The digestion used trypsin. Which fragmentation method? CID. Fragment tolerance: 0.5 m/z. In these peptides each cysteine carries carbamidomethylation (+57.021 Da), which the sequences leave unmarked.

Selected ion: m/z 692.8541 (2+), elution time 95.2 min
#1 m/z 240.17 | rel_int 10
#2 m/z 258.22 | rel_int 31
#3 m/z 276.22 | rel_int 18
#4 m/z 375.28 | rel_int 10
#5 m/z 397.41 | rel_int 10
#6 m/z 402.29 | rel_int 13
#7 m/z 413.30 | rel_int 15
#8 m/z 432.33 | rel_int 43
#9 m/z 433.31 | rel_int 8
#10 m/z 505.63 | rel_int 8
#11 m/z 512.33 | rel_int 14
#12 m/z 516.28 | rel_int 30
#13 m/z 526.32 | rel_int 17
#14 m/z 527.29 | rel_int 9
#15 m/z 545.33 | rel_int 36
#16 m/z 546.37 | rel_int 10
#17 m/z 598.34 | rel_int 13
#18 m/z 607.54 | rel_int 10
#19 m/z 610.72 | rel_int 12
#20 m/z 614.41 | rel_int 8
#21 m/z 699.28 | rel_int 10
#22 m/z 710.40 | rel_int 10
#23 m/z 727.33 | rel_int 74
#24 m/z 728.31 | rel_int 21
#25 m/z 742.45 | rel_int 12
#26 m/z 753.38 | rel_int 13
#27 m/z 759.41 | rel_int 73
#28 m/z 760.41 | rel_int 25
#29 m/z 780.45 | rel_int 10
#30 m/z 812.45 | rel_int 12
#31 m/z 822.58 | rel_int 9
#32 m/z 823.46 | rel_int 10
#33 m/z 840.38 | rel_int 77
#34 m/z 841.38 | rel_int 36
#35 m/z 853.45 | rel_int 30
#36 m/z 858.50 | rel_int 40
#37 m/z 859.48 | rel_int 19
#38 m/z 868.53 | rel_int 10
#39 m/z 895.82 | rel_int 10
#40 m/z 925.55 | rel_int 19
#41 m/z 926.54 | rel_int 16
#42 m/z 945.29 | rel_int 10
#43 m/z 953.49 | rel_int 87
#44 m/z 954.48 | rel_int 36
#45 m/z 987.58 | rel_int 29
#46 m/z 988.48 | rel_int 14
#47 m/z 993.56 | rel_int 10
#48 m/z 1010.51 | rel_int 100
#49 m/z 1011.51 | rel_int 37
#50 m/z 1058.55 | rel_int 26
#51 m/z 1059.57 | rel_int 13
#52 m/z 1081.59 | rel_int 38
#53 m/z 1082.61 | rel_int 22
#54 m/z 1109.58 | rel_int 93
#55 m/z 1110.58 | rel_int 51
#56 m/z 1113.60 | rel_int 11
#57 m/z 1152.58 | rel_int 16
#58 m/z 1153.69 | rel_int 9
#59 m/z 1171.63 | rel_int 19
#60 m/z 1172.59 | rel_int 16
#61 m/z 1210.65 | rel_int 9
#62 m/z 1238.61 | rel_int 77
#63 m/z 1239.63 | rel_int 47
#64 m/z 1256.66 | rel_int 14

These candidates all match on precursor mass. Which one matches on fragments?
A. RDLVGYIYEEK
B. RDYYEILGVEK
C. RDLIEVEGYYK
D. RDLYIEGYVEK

Answer B: RDYYEILGVEK. The counts of b and y ions that match are 5 for A, 14 for B, 3 for C and 8 for D.

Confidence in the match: very likely, 90%
Peak labels: {"276.22": "y_2", "375.28": "y_3", "432.33": "y_4", "433.31": "y_4 isotope", "545.33": "y_5", "546.37": "y_5 isotope", "598.34": "b_4", "699.28": "a_5", "727.33": "b_5", "728.31": "b_5 isotope", "812.45": "a_6", "823.46": "b_6-NH3", "840.38": "b_6", "841.38": "b_6 isotope", "953.49": "b_7", "954.48": "b_7 isotope", "993.56": "b_8-NH3", "1010.51": "b_8", "1011.51": "b_8 isotope", "1109.58": "b_9", "1110.58": "b_9 isotope", "1113.60": "y_9", "1210.65": "y_10-H2O or a_10", "1238.61": "b_10", "1239.63": "b_10 isotope"}